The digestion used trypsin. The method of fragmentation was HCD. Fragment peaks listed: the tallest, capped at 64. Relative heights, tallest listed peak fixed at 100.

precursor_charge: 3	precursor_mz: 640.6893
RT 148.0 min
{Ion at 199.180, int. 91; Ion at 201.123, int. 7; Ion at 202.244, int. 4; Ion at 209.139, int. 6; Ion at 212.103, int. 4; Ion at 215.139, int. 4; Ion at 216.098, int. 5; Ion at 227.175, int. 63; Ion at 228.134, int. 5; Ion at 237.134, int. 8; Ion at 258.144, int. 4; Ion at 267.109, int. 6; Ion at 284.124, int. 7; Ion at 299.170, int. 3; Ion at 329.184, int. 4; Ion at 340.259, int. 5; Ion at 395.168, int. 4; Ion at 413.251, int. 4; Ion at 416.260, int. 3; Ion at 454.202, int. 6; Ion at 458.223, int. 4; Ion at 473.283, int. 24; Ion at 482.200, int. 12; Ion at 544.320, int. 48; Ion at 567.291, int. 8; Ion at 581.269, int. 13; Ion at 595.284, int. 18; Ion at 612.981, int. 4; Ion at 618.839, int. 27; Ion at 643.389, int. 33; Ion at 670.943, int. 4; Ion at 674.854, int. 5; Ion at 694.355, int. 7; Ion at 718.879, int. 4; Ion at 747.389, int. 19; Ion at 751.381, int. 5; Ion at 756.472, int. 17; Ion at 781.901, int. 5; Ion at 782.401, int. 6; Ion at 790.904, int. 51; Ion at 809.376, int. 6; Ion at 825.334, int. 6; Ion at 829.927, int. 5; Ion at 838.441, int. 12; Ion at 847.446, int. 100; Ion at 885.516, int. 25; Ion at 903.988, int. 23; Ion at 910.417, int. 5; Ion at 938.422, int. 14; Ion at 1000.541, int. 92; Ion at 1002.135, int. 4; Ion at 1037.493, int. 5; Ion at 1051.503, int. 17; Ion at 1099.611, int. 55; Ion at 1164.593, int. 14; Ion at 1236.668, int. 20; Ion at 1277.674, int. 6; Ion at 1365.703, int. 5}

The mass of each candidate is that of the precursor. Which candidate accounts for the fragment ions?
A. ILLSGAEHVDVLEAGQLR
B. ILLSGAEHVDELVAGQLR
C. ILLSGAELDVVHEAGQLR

Selected: B, ILLSGAEHVDELVAGQLR.

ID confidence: 99%
Fragment matches: 416.260 y3 +QLR, 473.283 y4 +G, 544.320 y5 +A, 643.389 y6 +V, 756.472 y7 +L, 885.516 y8 +E, 1000.541 y9 +D, 1099.611 y10 +V, 1236.668 y11 +H, 618.839 y11²⁺, 1365.703 y12 +E, 718.879 y13²⁺ +A, 747.389 y14²⁺ +G, 790.904 y15²⁺ +S, 847.446 y16²⁺ +L, 903.988 y17²⁺ +L, 227.175 b2 +IL, 340.259 b3 +L, 1164.593 b11, 1277.674 b12 +L, 781.901 y15-H2O²⁺, 838.441 y16-H2O²⁺, 199.180 a2, 201.123 int. LS, 209.139 int. HV-CO, 216.098 int. SGA, 228.134 int. VAG, 237.134 int. HV, 258.144 int. LSG, 267.109 int. EH, 299.170 int. GQL, 329.184 int. LSGA, 395.168 int. GAEH, 782.401 y15-H2O²⁺ M+1